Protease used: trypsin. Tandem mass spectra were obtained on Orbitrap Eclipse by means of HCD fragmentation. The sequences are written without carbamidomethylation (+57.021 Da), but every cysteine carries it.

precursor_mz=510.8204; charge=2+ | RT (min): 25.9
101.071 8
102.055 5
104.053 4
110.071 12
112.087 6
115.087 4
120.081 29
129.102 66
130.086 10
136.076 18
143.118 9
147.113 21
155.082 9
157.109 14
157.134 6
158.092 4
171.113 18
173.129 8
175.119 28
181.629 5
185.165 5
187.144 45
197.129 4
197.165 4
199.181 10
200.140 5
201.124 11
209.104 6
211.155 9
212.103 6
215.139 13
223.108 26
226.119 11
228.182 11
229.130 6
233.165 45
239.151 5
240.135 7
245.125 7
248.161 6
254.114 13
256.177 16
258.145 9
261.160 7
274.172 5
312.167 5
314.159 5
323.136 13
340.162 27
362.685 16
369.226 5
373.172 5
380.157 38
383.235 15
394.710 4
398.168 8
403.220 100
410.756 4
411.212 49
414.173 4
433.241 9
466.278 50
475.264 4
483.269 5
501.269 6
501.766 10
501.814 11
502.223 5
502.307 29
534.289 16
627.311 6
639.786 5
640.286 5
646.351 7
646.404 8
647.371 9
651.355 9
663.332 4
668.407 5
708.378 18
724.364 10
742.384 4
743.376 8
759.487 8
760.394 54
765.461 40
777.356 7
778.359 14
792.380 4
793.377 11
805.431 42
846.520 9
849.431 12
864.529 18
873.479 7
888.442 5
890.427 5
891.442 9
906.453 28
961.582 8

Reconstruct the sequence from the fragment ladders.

The neutral mass is 1019.626 Da for the 2+ precursor at m/z 510.8204.

y ions in order from the C-terminus, measured from water plus a proton (19.018):
y1 175.119: +156.101 = R
y? 668.407: +493.288 = residues not identified by this step
y? 765.461: +97.054 = P
y? 864.529: +99.068 = V
Step from the last y ion to MH+: 156.10 = R

b ladder from the N-terminus, baseline proton = 1.007:
b2 256.177: +255.170 = a gap, perhaps R + V
b? 646.404: +390.227 = residues not identified by this step
b? 759.487: +113.083 = L/I
b? 846.520: +87.033 = S
Delta (MH+ - H2O - last b): 156.10 = R

The complement of y 668.407 lies 293.17 from b 646.404: a gap, perhaps H + R

Combined: RVP{293.17}LSR. These steps give only the mass of each gap. L is written for L/I.

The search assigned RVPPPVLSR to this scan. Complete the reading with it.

PPV accounts for the 293.17 gap (calc. 293.174).
Whole peptide: calculated 1019.624 Da, measured 1019.626.

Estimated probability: 99%
Assigned peaks:
immonium R-NH3 112.087
y(1)-H2O 157.109
y(1)-NH3 158.092
y(1) 175.119
a(2) 228.182
b(2)-NH3 239.151
y(2)-NH3 245.125
b(2) 256.177
b(5)++ 274.172
y(7)++ 383.235
prec-H2O++ 501.814
prec-NH3++ 502.307
b(6) 646.404
y(6) 668.407
b(7) 759.487
y(7) 765.461
b(8) 846.520
y(8) 864.529